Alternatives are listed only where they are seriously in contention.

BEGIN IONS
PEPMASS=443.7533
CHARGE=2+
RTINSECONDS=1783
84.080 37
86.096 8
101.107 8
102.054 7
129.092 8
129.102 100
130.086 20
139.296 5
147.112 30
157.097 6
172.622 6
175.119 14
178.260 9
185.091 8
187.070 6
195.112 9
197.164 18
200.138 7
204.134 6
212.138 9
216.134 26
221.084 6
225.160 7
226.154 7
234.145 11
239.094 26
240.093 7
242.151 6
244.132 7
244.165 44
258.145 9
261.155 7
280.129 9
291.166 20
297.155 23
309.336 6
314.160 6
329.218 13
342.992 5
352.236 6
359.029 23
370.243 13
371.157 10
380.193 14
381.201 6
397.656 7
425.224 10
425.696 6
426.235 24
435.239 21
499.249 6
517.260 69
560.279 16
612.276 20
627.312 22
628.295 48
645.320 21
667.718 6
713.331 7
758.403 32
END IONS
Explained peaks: 147.112: y1, 234.145: y2, 291.166: y3, 517.260: y5, 645.320: y6, 758.403: y7, 370.243: b3, 129.102: y1-H2O, 130.086: y1-NH3, 216.134: y2-H2O, 499.249: y5-H2O, 627.312: y6-H2O, 628.295: y6-NH3, 314.160: y6-H2O^2+, 225.160: b2-NH3, 352.236: b3-H2O, 101.107: a1, 435.239: precursor-NH3^2+, 371.157: internal PEGS, 84.080: Imm-K-NH3, 86.096: Imm-L/I, 102.054: Imm-E
Possible peptides: {"KIQPEGSK": "99%"}
PTMs: none | Molecular formula: C38H67N11O13 | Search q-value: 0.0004 | Observed mass: 885.492 Da

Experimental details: Sample details: organism: Saccharomyces cerevisiae. Protease: trypsin. The spectra were recorded with HCD fragmentation.